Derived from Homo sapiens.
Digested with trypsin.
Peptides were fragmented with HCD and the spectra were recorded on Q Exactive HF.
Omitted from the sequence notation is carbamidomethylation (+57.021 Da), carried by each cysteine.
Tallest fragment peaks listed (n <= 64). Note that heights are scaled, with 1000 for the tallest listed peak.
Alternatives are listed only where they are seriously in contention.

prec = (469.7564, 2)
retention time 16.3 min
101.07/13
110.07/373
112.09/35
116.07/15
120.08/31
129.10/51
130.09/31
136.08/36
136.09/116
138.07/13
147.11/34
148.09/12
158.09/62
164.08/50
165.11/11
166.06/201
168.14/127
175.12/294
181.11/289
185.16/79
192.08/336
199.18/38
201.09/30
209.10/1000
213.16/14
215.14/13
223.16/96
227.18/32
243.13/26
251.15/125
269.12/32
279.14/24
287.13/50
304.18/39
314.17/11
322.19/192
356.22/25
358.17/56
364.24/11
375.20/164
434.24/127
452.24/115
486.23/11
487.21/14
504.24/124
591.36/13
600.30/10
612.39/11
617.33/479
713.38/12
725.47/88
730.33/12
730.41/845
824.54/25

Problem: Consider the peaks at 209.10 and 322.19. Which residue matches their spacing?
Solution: That is a gap of 113.09, so it matches leucine or isoleucine (L/I) (residue mass 113.08).

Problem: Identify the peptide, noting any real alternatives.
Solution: AHLLEAER (prob. 99%)

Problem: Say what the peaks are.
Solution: imm(H) (110.07); imm(R-NH3) (112.09); y1-NH3 (158.09); y1 (175.12); a2 (181.11); int(LL-CO) (199.18); int(EA) (201.09); b2 (209.10); int(LE-CO) (215.14); int(HL-CO) (223.16); int(LL) (227.18); int(LE) (243.13); int(HL) (251.15); y2-NH3 (287.13); b3-H2O (304.18); int(LEA) (314.17); b3 (322.19); int(LLE) (356.22); y3-NH3 (358.17); int(HLL) (364.24); y3 (375.20); y7++ (434.24); y4-H2O (486.23); y4-NH3 (487.21); y4 (504.24); y5-NH3 (600.30); y5 (617.33); y6-NH3 (713.38); y6 (730.41)

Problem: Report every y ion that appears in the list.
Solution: y1, y3, y4, y5, y6 and y7.

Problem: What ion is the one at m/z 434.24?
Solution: m/z 434.24 = y7++; the last 7 residues (HLLEAER), charge 2+.